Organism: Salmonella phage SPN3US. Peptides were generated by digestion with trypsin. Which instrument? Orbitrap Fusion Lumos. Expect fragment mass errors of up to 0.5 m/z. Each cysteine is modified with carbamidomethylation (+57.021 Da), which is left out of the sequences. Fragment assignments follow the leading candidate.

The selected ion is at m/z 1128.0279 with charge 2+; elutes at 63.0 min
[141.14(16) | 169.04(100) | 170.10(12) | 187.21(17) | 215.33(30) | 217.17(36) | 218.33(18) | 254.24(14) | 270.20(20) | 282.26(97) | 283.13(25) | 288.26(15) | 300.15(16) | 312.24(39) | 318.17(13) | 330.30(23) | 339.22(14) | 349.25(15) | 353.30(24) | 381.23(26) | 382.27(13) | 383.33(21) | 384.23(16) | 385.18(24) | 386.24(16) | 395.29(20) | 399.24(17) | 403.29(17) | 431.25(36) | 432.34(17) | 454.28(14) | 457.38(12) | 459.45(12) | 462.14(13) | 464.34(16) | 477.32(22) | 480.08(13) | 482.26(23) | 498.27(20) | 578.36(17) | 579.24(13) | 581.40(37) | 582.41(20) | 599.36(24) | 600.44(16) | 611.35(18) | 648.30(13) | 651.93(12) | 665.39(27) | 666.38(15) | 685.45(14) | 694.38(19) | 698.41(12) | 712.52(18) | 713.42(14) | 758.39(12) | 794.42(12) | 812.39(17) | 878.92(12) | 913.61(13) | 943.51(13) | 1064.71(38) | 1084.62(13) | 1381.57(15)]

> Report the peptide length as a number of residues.
Length: 21 residues.

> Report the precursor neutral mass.
By the relation M = (m/z − 1.00728) × 2, M is 2254.041 Da.

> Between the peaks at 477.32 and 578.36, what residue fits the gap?
The residue mass of threonine (T) is 101.05, which matches the gap of 101.04.

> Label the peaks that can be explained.
349.25 = y3 +MAK, 477.32 = y4 +Q, 578.36 = y5 +T, 665.39 = y6 +S, 812.39 = y7 +M[Oxidation], 215.33 = b2 +LT, 330.30 = b3 +D, 431.25 = b4 +T, 599.36 = b6 +PA, 712.52 = b7 +I, 794.42 = y7-H2O, 312.24 = b3-H2O, 581.40 = b6-H2O, 694.38 = b7-H2O, 187.21 = a2, 403.29 = a4, 666.38 = y6 M+1

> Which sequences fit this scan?
LTDTPAIVTTDADEM[Oxidation]STQMAK (prob. 99%)

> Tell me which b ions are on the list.
b2, b3, b4, b6 and b7.

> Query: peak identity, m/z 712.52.
m/z: 712.52 | Ion: b7 | Description: the first 7 residues (LTDTPAI), charge 1+

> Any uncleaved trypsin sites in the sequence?
It has none.